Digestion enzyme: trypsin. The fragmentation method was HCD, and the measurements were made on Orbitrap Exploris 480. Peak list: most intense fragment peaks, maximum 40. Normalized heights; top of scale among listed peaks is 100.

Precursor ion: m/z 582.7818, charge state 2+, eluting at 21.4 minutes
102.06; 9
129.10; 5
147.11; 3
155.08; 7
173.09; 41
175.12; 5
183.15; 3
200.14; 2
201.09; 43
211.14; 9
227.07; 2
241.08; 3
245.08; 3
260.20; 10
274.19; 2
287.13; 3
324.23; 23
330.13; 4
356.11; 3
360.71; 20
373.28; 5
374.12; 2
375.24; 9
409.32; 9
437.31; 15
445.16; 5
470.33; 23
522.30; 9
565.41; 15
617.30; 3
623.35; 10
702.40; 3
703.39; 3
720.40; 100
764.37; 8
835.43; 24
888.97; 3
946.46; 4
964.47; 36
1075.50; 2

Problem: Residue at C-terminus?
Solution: It is arginine (R).

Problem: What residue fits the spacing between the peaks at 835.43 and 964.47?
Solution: A residue mass of 129.04, that of glutamate (E), matches the observed gap of 129.04.

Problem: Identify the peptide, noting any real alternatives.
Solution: AEEDPTFTVR
Confidence: 99%
Runners-up: none close

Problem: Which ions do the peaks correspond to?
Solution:
102.06 → Imm-E
173.09 → a2+
175.12 → y1+
201.09 → b2+
227.07 → int(ED-H2O)
245.08 → int(ED)
274.19 → y2+
330.13 → b3+
356.11 → int(EED-H2O)
360.71 → y6++
374.12 → int(EED)
375.24 → y3+
445.16 → b4+
522.30 → y4+
623.35 → y5+
702.40 → y6-H2O+
703.39 → y6-NH3+
720.40 → y6+
835.43 → y7+
946.46 → y8-H2O+
964.47 → y8+
1075.50 → y9-H2O+

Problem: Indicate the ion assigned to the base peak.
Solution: The ion y6+ gives the peak at m/z 720.40; it corresponds to the last 6 residues (PTFTVR), charge 1+.

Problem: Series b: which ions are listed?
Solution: b2, b3 and b4.